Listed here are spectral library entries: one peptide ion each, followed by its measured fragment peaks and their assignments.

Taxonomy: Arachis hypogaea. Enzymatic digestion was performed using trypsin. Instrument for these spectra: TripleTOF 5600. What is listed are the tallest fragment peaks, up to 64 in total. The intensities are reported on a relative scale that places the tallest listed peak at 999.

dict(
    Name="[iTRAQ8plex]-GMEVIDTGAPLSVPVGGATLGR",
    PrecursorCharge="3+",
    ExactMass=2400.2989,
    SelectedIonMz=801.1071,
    peaks=[
    (1600.904,153),
    (1223.740,323,"y13"),
    (1178.613,162,"b9"),
    (1178.576,189),
    (1108.581,136),
    (1089.546,134,"b8-H2O"),
    (1013.559,250,"y11"),
    (952.498,172),
    (950.502,143),
    (949.514,102,"b6"),
    (926.521,125),
    (853.448,224),
    (834.462,233,"b5"),
    (827.503,417),
    (827.485,616,"y9"),
    (827.453,953),
    (810.459,116,"y9-NH3"),
    (730.432,197,"y8"),
    (721.416,117),
    (721.395,586,"b4"),
    (721.373,568),
    (667.397,124,"y15-H2O^2+"),
    (650.278,179),
    (631.363,215,"y7"),
    (631.341,134),
    (622.329,313),
    (622.310,287,"b3"),
    (622.292,124),
    (594.315,138,"a3"),
    (566.343,135),
    (551.240,134),
    (551.206,197),
    (533.326,107),
    (452.283,142),
    (451.329,216),
    (451.308,144),
    (388.158,243),
    (388.142,288),
    (370.139,485),
    (362.231,125,"b1"),
    (330.162,106),
    (305.215,198,"cleaved tag"),
    (298.176,199,"int(PLS)"),
    (280.167,413,"int(PLS-H2O)"),
    (259.097,108),
    (256.093,143),
    (230.117,107,"int(TGA)"),
    (219.193,309),
    (201.180,287),
    (199.074,109),
    (191.118,164),
    (188.112,119),
    (187.091,126),
    (187.077,108),
    (183.151,245),
    (175.119,152,"y1"),
    (169.133,155),
    (166.100,116),
    (163.099,162),
    (162.094,161),
    (159.091,999),
    (147.107,116),
    (143.104,171),
    (136.075,162)
]
)
Match confidence: very strong, 99%

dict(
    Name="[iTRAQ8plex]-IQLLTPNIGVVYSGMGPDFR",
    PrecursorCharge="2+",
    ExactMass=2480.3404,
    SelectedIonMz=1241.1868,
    peaks=[
    (2473.523,41),
    (1353.838,34,"b10"),
    (1287.621,49),
    (1285.622,37),
    (1284.649,42),
    (1284.600,189,"y12"),
    (1284.553,38),
    (1232.187,96,"prec-H2O^2+"),
    (1232.142,85),
    (1227.581,36,"y11"),
    (1197.779,48),
    (1197.736,67,"b8"),
    (1128.560,33),
    (1128.514,97,"y10"),
    (1128.486,65),
    (1084.656,45,"b7"),
    (1029.450,137,"y9"),
    (874.540,58),
    (873.570,668,"b5"),
    (872.551,33),
    (866.369,91,"y8"),
    (855.555,208,"b5-H2O"),
    (829.559,105),
    (829.527,58),
    (779.326,32),
    (773.494,41),
    (772.516,619,"b4"),
    (771.526,33),
    (744.534,38),
    (744.514,51),
    (722.326,32,"y6"),
    (660.427,74),
    (659.436,616,"b3"),
    (631.445,133,"a3"),
    (631.421,50),
    (591.286,65,"y5"),
    (574.261,47,"y5-NH3"),
    (546.352,675,"b2"),
    (534.276,42),
    (534.254,31),
    (518.354,61,"a2"),
    (517.238,35,"y4-NH3"),
    (419.305,41),
    (419.291,40),
    (418.295,912,"b1"),
    (417.293,68),
    (390.313,63),
    (390.296,103,"a1"),
    (328.171,36),
    (325.185,36,"int(PNI)"),
    (323.187,54),
    (322.187,999,"y2"),
    (305.208,172),
    (304.223,64),
    (221.195,31),
    (219.191,84),
    (203.183,35),
    (201.183,83),
    (175.120,83,"y1"),
    (147.107,52),
    (145.104,99),
    (143.107,48),
    (143.098,48),
    (141.092,57)
]
)
Match confidence: very strong, 99%

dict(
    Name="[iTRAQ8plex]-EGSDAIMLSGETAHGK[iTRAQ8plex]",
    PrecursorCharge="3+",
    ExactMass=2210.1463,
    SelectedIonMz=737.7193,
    peaks=[
    (2207.254,273),
    (1477.700,209,"b12-H2O"),
    (1420.748,228),
    (1291.724,276),
    (1121.604,158),
    (1008.516,420),
    (1008.485,302,"b7"),
    (1003.540,269,"y7"),
    (900.471,451),
    (877.500,218),
    (877.463,547,"b6"),
    (877.417,332),
    (876.464,180),
    (849.462,179,"a6"),
    (831.438,180),
    (829.447,249),
    (764.406,211),
    (764.381,272,"b5"),
    (764.359,938),
    (693.334,492,"b4"),
    (693.302,333),
    (675.323,180,"b4-H2O"),
    (663.352,239),
    (645.396,300,"y3"),
    (620.336,269),
    (598.300,158),
    (578.313,219,"b3"),
    (555.241,158),
    (508.348,623,"y2"),
    (508.326,488),
    (501.295,157),
    (491.271,347,"b2"),
    (481.784,180),
    (463.276,451,"a2"),
    (451.327,393,"y1"),
    (451.308,300),
    (438.216,167),
    (434.253,472,"b1"),
    (424.223,180),
    (406.261,347,"a1"),
    (396.208,178),
    (367.153,157),
    (353.181,247),
    (342.195,179),
    (341.183,188),
    (335.163,157),
    (328.150,210),
    (323.230,210),
    (323.185,210),
    (310.142,428),
    (305.220,241),
    (221.195,212),
    (219.203,363),
    (219.186,302),
    (203.181,332),
    (201.182,999),
    (181.117,218),
    (163.102,303),
    (145.110,271),
    (145.094,424),
    (143.103,210),
    (141.100,332),
    (139.083,272),
    (110.071,242,"immonium H")
]
)
Match confidence: very strong, 99%